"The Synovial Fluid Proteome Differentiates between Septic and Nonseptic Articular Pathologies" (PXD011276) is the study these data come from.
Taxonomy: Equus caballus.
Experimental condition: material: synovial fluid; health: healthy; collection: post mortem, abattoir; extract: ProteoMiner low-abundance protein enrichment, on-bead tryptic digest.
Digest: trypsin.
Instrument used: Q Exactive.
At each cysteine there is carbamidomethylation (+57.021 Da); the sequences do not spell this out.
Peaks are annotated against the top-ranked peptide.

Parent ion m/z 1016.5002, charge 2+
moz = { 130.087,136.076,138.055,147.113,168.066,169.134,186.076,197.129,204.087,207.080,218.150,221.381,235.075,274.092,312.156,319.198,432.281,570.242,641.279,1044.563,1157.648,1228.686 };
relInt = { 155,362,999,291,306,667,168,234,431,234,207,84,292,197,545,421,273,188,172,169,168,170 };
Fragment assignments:
147.113	y1
218.150	y2
319.198	y3
432.281	y4
1044.563	y9
1157.648	y10
1228.686	y11
235.075	b2
130.087	y1-NH3
207.080	a2
312.156	int. PVD
570.242	int. PVDEE
641.279	int. PVDEEA
Rank 1: M[Oxidation]SPVDEEALQEQQVLTAK
Match probability: 90%
Other possibilities: none
Modified residues: oxidation on M1 | Molecular formula: C85H142N22O33S | Calculated mass: 2030.9830 Da | Precursor mass error: +1.4 ppm | Intensity explained: 49% | Protein match: Angiotensinogen (AGT, F6W4R2) | Residues: 92-109 | Organism: Equus caballus | Neutral mass: 2030.986 Da